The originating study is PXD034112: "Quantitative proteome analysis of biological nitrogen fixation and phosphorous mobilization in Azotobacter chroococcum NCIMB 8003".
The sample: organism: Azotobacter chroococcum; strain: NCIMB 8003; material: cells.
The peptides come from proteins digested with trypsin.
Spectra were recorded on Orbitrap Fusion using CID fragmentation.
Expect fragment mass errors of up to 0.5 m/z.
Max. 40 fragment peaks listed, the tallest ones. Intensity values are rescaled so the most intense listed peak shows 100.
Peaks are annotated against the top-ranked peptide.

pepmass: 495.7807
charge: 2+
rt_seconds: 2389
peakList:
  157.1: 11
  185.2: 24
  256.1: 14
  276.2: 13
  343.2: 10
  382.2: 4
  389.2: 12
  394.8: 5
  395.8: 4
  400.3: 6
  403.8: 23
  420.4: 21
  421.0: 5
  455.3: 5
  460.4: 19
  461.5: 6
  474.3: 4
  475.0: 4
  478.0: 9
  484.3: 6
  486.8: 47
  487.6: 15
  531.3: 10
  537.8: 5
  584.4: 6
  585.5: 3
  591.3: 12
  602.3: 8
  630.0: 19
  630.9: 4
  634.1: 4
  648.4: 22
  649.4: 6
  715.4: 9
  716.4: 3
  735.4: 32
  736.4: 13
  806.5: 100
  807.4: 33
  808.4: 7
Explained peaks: 276.2: y2; 389.2: y3; 460.4: y4; 591.3: y5; 648.4: y6; 735.4: y7; 806.5: y8; 403.8: y8++; 185.2: b2; 256.1: b3; 343.2: b4; 400.3: b5; 531.3: b6; 602.3: b7; 715.4: b8; 382.2: b5-H2O; 584.4: b7-H2O; 157.1: a2 or y1-H2O; 486.8: p-H2O++; 461.5: y4 iso1; 649.4: y6 iso1; 716.4: b8 iso1; 736.4: y7 iso1; 807.4: y8 iso1
Interpretation: AIASGMALTR
Confidence: high, 99%
Formula: C41H75N13O13S; Theoretical neutral mass: 989.5328 Da; Matched intensity: 79%; Cleavages seen: 7 of 9; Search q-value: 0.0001; Precursor neutral mass: 989.547 Da; Stretches of unproven order: A1-I2, T9-R10